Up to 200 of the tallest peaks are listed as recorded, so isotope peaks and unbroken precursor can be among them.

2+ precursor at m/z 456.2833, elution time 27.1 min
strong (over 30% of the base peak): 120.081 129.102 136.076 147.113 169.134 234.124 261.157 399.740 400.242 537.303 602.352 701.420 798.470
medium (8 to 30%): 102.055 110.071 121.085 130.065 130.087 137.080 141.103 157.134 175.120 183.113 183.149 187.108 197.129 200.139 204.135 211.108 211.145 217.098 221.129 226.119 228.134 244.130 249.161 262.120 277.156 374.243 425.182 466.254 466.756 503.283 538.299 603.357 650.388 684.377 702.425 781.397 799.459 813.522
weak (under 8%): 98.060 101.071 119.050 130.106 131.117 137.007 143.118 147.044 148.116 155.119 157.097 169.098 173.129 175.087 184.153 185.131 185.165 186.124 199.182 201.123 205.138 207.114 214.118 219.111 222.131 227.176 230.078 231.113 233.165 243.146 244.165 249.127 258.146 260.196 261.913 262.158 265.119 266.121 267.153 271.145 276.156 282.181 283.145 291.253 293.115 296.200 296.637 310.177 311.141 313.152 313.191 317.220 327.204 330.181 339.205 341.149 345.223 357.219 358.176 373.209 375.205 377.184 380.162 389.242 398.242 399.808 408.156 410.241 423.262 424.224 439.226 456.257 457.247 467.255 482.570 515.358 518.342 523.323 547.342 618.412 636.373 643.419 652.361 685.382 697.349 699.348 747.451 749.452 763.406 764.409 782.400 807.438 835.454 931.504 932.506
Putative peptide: LPVVNLEK
Probability: 99%
Formula: C42H74N10O12; Theoretical neutral mass: 910.5488 Da; Cleavages seen: 7 of 7; Observed mass: 910.552 Da; Order not fixed by the main ion series: none
Matched peaks: immonium E at 102.055, y1-H2O at 129.102, y1-NH3 at 130.087, y1-H2O M+1 at 130.106, y1 at 147.113, y1 M+1 at 148.116, a2 at 183.149, a2 M+1 at 184.153, b2 at 211.145, y2-H2O at 258.146, y2 at 276.156, internal VNL at 327.204, y3 at 389.242, y7(2+) at 399.740, y7(2+) M+1 at 400.242, internal PVVN at 410.241, y4 at 503.283, b5 at 523.323, y5 at 602.352, y5 M+1 at 603.357, y6 at 701.420, y6 M+1 at 702.425, y7 at 798.470

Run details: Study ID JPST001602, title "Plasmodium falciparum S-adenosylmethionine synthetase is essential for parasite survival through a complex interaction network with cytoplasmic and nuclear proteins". Recorded for this sample: organism: Plasmodium falciparum; strain: NF54; extract: streptavidin pull-down of biotinylated proteins; method: nanoLC-MS/MS Orbitrap Exploris 480 DDA positive mode. For digestion, trypsin was used. Fragmentation mode: HCD.